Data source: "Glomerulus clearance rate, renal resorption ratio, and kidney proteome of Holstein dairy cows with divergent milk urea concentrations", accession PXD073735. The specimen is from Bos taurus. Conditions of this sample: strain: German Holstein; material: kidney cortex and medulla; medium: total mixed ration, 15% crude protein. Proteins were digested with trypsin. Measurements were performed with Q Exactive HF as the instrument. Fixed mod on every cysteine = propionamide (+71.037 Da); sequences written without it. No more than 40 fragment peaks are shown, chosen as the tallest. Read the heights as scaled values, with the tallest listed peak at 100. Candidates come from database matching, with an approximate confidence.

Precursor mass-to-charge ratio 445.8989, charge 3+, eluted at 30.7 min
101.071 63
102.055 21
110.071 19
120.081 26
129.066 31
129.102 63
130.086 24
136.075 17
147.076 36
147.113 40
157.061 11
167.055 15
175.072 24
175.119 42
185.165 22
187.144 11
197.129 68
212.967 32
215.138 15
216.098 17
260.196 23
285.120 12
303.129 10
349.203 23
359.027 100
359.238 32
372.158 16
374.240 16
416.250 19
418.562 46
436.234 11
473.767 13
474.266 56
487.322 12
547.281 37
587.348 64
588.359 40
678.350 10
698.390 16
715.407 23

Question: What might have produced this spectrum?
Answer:
- EIM[Oxidation]DDKTLNIK	99%

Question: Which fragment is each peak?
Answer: {"a1": 102.055, "y1-H2O": 129.102, "y1-NH3": 130.086, "y1": 147.113, "a2": 215.138, "y2": 260.196, "b3-H2O": 372.158, "y3": 374.240, "y7 2+": 416.250, "y8 2+": 473.767, "y4": 487.322, "y9 2+": 547.281}
Further peaks fit a co-eluting peptide: SSQLDALR [z=2] - b2 175.072, y1 175.119, b3 303.129, y3 359.238, y4 474.266, y5 587.348, y6 715.407